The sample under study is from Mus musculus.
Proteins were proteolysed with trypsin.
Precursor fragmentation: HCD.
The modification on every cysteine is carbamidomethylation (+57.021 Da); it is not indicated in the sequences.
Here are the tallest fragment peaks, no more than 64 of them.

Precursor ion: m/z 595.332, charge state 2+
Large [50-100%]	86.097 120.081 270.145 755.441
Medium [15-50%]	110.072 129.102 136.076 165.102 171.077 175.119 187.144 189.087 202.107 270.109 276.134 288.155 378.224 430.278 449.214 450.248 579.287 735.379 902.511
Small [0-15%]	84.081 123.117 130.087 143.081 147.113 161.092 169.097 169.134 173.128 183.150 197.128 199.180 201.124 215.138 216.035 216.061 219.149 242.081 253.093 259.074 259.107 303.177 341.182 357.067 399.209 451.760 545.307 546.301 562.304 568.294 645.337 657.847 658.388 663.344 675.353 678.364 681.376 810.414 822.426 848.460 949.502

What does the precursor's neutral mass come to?
1188.649 Da, the result of (m/z minus 1.00728) times 2.

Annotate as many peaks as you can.
m/z 175.119: y1
m/z 430.278: y4
m/z 545.307: y5
m/z 658.388: y6
m/z 755.441: y7
m/z 378.224: y7 2+
m/z 902.511: y8
m/z 451.760: y8 2+
m/z 189.087: b2
m/z 288.155: b3
m/z 171.077: b2-H2O
m/z 270.145: b3-H2O
m/z 161.092: a2
m/z 173.128: int TV-CO
m/z 201.124: int TV
m/z 86.097: imm(L/I)
m/z 120.081: imm(F)

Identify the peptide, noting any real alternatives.
STVFPLDGVVR
Probability correct: 99%

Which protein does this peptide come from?
Germinal-center associated nuclear protein (Mcm3ap, Q9WUU9), residues 889 to 899.